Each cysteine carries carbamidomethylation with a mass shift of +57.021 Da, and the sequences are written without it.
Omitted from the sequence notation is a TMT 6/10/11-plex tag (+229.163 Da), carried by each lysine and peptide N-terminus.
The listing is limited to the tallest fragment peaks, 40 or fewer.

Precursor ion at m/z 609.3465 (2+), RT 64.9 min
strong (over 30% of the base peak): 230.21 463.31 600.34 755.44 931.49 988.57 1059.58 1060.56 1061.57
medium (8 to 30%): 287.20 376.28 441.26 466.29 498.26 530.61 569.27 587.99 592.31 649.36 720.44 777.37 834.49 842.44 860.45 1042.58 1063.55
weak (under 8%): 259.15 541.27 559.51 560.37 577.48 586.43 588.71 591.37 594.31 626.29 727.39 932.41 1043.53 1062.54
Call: GPGGAGESK
Certainty: firm
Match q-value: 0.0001
Protein: Transthyretin (Ttr, P02767)
Peptide ends: one end was not made by the enzyme
Ion assignments: 259.15 (a1), 287.20 (b1), 376.28 (y1), 441.26 (b3), 463.31 (y2), 466.29 (y8^2+), 498.26 (b4), 541.27 (a5), 569.27 (b5), 592.31 (y3), 600.34 (precursor-H2O^2+), 626.29 (b6), 649.36 (y4), 720.44 (y5), 727.39 (a7), 755.44 (b7), 777.37 (y6), 834.49 (y7), 842.44 (b8), 931.49 (y8), 932.41 (y8 isotope)

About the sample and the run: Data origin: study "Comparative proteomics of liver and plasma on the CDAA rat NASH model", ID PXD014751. Origin (species): Rattus norvegicus. Conditions of this sample: strain: Han Wistar (RjHan:WI); time: 12 weeks on diet; diet: CDAA and CSAA animals mixed in one TMT plex. Proteolysis was carried out with trypsin. MS/MS on Orbitrap Fusion Lumos, fragmentation by CID. Low-resolution MS/MS; allow 0.5 m/z on fragment masses.